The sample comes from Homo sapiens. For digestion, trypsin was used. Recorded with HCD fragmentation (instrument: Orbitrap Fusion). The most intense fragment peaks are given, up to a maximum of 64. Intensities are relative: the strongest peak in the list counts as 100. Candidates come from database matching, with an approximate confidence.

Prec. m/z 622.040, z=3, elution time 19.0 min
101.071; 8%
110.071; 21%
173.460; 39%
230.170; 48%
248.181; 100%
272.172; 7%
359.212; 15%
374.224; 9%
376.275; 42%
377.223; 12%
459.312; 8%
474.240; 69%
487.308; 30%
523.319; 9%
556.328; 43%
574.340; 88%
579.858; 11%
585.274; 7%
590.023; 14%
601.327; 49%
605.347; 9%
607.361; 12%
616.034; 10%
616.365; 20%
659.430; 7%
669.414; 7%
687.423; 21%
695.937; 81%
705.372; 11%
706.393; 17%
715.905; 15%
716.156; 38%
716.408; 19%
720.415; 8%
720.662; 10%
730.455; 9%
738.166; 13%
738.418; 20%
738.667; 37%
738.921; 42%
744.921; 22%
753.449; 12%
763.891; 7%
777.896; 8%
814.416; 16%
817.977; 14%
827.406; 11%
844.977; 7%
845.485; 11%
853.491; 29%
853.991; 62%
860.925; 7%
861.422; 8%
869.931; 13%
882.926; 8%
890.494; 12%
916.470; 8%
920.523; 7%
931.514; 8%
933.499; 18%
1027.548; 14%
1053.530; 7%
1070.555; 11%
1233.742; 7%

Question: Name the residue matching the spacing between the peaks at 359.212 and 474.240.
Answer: The interval measures 115.028 and matches asparagine (N) with deamidation, residue mass 115.027.

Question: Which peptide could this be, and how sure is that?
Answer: (+229.16)-EN(+0.98)K(+229.16)ITITNDK(+229.16) [99%]

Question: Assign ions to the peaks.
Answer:
- tag ion, 230.170
- b(1), 359.212
- y(1), 376.275
- b(2), 474.240
- b(5)^2, 523.319
- b(6)^2, 579.858
- y(3), 605.347
- prec-H2O^3, 616.034
- prec-NH3^3, 616.365
- y(8)-NH3^2, 687.423
- y(8)^2, 695.937
- y(4), 706.393
- b(9)^2, 744.921
- y(9)^2, 753.449
- y(6), 920.523

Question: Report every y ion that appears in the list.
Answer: y1, y3, y4, y6, y8 and y9.

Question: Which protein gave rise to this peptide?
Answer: Heat shock-related 70 kDa protein 2 (HSPA2, P54652), residues 501 to 510 (shared; other genes: 1).